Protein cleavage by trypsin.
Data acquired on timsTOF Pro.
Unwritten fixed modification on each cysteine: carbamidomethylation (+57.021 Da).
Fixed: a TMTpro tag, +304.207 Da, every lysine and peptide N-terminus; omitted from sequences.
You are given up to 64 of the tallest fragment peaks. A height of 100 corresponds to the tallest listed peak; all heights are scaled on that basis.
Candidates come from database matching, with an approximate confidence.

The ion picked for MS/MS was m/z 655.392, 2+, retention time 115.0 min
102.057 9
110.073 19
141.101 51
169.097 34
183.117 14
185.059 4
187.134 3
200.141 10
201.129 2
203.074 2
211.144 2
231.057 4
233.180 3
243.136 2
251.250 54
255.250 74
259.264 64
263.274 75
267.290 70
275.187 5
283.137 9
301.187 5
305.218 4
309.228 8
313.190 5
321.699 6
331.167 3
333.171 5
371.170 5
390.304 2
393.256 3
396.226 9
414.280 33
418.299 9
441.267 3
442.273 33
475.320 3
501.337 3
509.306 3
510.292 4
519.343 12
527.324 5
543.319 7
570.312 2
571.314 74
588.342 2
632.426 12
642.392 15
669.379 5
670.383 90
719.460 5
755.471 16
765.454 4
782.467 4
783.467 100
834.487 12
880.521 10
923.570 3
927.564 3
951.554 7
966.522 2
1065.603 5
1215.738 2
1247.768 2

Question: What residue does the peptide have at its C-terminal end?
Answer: Leucine or isoleucine [L/I].

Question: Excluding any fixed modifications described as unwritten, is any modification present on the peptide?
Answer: No, there is none to report.

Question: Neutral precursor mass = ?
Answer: The expression (m/z − 1.00728) × 2 evaluates to 1308.769 Da.

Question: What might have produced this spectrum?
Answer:
#1 HEVLPANLI [secure]

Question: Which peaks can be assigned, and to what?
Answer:
y5	527.32
b1	442.27
b2	571.31
b3	670.38
b4	783.47
b5	880.52
b6	951.55
b7	1065.60
y5-NH3	510.29
b4-H2O	765.45
a1	414.28
a2	543.32
a3	642.39
a4	755.47
int LPAN	396.23
Imm-H	110.07

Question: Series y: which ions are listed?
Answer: y5.

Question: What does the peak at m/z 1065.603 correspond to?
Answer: Ion b7 is the peak at m/z 1065.603: the first 7 residues (HEVLPAN), charge 1+.